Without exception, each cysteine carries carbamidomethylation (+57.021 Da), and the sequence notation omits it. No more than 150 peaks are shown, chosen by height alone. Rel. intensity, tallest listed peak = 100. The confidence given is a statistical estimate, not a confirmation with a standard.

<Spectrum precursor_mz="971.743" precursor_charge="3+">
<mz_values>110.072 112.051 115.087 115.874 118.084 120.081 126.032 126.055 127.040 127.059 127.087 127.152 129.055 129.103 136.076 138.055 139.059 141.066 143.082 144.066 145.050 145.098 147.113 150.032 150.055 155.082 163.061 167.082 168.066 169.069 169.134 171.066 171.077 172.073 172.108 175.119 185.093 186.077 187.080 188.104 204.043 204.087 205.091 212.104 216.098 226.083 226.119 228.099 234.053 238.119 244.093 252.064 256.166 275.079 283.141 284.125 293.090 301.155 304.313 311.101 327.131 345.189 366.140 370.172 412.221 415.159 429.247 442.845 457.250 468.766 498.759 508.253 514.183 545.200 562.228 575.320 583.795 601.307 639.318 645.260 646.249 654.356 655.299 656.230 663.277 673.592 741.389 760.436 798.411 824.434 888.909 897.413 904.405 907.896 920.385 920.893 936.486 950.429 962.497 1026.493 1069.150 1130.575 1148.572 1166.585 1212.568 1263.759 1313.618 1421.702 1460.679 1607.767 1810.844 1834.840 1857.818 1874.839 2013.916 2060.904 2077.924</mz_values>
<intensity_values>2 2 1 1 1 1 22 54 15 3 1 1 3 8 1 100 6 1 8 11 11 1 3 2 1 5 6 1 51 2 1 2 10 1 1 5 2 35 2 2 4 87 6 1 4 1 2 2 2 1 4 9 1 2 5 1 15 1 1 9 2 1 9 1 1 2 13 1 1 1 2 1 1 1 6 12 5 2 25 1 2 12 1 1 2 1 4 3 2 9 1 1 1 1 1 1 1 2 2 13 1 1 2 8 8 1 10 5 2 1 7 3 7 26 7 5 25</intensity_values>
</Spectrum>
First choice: NEGNFTWSDGKPM[Oxidation]TFK plus an N-glycan near 1038 Da; its composition is open
Conf.: 90%
Not ruled out: nothing close
Precursor neutral mass: 2912.207 Da
Identified fragments:
HexNAc fragment oxonium: 138.055
HexNAc oxonium: 204.087
HexNAc-2H2O oxonium: 168.066
HexNAc-H2O oxonium: 186.077
Y0: 1874.839
y5: 639.318
Y1: 2077.924
y9: 1026.493
y5-CH4SO: 575.320
HexNAc fragment oxonium: 144.066
y11: 1313.618
HexHexNAc oxonium: 366.140
y7: 824.434
y10: 1212.568
y1-H2O: 129.103
HexNAc oxonium isotope: 205.091
HexNAc fragment oxonium isotope: 139.059
b5: 562.228
a2: 216.098
b2: 244.093
y7-CH4SO: 760.436
y1: 147.113
HexNAc-H2O oxonium isotope: 187.080
b6-NH3: 646.249
y10-CH4SO: 1148.572
y9-CH4SO: 962.497
b6: 663.277
y12: 1460.679
HexNAc-2H2O oxonium isotope: 169.069
b4: 415.159
b5-NH3: 545.200
int DGK: 301.155
b2-H2O: 226.083
b6-H2O: 645.260
int GN: 172.073

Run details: Species sampled: Exaiptasia diaphana. Urea lysis, FASP trypsin/Lys-C digestion, high pH reversed-phase fractionation, TiO2 phosphopeptide enrichment, nanoLC on C18 with Q Exactive HF (DDA) or Orbitrap Fusion Lumos (DIA). Recorded for this sample: material: whole anemones; extract: TiO2 phosphopeptide enrichment after high pH fractionation. Digested with trypsin. Note that fragments of known charge are reported as if singly charged.